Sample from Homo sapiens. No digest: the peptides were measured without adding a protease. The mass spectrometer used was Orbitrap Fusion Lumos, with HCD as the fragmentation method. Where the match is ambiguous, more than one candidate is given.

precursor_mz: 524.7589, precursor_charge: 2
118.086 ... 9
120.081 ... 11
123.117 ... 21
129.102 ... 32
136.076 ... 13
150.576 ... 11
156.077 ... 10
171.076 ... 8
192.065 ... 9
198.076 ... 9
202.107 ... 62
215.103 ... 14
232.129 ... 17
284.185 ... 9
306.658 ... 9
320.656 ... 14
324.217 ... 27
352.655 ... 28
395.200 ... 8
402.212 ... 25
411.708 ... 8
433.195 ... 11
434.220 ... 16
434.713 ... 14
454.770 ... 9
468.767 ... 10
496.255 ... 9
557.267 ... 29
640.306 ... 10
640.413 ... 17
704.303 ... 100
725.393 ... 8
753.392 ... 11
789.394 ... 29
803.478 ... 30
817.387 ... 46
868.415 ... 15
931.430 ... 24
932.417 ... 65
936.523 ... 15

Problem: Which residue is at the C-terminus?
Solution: Valine, written V.

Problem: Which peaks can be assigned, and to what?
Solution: y1 (118.09); y2 (232.13); b5 (557.27); b6 (704.30); b6++ (352.66); b7 (817.39); b8 (931.43); y2-NH3 (215.10); b6-CH4SO (640.31); b7-CH4SO (753.39); a7 (789.39)

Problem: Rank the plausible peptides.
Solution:
* GRIDDM(+15.99)LNV, 99%

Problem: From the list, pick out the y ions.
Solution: y1 and y2.

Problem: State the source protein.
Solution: Acetyl-coenzyme A synthetase, cytoplasmic (ACSS2, Q9NR19), residues 566 to 574.

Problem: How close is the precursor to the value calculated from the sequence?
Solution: The calculated m/z comes out at 524.7582, for an error of +1.3 ppm.